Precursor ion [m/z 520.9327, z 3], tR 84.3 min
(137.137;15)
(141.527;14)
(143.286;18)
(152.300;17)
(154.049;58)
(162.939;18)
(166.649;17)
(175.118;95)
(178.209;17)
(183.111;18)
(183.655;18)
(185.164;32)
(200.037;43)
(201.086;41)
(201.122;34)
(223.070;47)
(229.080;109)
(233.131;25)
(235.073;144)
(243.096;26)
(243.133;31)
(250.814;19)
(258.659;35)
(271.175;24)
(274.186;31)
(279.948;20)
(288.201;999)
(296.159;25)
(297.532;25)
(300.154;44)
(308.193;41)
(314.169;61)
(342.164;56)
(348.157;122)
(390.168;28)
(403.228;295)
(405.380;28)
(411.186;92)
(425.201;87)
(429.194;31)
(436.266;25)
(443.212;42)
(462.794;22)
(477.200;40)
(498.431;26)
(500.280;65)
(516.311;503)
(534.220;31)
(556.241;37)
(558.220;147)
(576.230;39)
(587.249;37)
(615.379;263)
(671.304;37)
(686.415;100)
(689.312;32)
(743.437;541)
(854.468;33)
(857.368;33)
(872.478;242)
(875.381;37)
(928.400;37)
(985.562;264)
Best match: (+27.99)-AEISM(+15.99)LEGAVLDIR
ID confidence: 50%
Alternative assignments: AEIS(+27.99)M(+15.99)LEGAVLDIR [35%]; other [15%]
Source protein: Glutathione S-transferase class-mu 26 kDa isozyme (P08515); Location: 90-103; Precursor neutral mass: 1559.776 Da
What each peak is for the first candidate: y1 175.118, internal-IS-18 183.111, a2 201.086, internal-IS 201.122, b2 229.080, internal-SM(+15.99) 235.073, internal-EI 243.133, y4(2+) 258.659, y2-17 271.175, y2 288.201, internal-LEG 300.154, y5(2+) 308.193, a3 314.169, b3 342.164, internal-ISM(+15.99) 348.157, internal-M(+15.99)LE 390.168, y3 403.228, b4-18 411.186, b4 429.194, internal-EISM(+15.99) 477.200, y4 516.311, b5-18 558.220, b5 576.230, y5 615.379, b6-18 671.304, y6 686.415, b6 689.312, y7 743.437, y8-18 854.468, b8-18 857.368, y8 872.478, b8 875.381, b9-18 928.400, y9 985.562

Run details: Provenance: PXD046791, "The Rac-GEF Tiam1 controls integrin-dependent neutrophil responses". Material from Mus musculus was analysed. The sample: material: neutrophils; treatment: fMLP; bait GST-Rac1-G15A; extract: GST-Rac1-G15A pull-down, high-pH reversed-phase fractions. Peptides were produced with trypsin as the protease. Instrument: Orbitrap Fusion Lumos, HCD.